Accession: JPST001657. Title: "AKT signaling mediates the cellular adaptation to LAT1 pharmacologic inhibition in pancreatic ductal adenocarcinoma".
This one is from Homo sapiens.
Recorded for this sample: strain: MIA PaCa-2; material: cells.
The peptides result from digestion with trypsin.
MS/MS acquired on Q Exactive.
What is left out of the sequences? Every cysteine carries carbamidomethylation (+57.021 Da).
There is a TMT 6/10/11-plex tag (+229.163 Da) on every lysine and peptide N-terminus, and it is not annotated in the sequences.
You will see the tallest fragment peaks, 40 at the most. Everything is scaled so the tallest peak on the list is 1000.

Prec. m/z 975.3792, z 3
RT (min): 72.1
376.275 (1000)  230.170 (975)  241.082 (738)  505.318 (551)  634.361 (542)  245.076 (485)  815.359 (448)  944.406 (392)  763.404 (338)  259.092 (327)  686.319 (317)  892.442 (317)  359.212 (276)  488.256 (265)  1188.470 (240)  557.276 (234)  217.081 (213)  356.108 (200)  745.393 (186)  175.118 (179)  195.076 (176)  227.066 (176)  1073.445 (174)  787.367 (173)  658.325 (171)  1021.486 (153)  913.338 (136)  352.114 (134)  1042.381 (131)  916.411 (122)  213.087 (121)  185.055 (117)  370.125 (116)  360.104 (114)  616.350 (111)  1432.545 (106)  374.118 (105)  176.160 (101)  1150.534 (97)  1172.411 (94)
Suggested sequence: EES[Phospho]EEEEDEDDEEEEEEEK (confident)
PTMs: phosphorylation on S3
Chemical formula: C107[13C]8H173N22[15N]2O62P
Precursor mass error: +3.0 ppm
Share of listed intensity explained: 86%
Bond coverage: 11 of 18
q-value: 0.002
Organism: Homo sapiens
Observed mass: 2923.116 Da
Fragment annotation:
376.275,y1
230.170,cleaved tag
241.082,int EE-H2O
505.318,y2
634.361,y3
245.076,int ED
815.359,b5-H3PO4
944.406,b6-H3PO4
763.404,y4
259.092,int EE
686.319,b4-H3PO4
892.442,y5
359.212,b1
488.256,b2
1188.470,b8-H3PO4
557.276,b3-H3PO4
217.081,int ED-CO
356.108,int EED-H2O
745.393,y4-H2O
227.066,int ED-H2O
1073.445,b7-H3PO4
1021.486,y6
913.338,b5
1042.381,b6
360.104,int DED
616.350,y3-H2O
1432.545,b10-H3PO4
374.118,int EED
1150.534,y7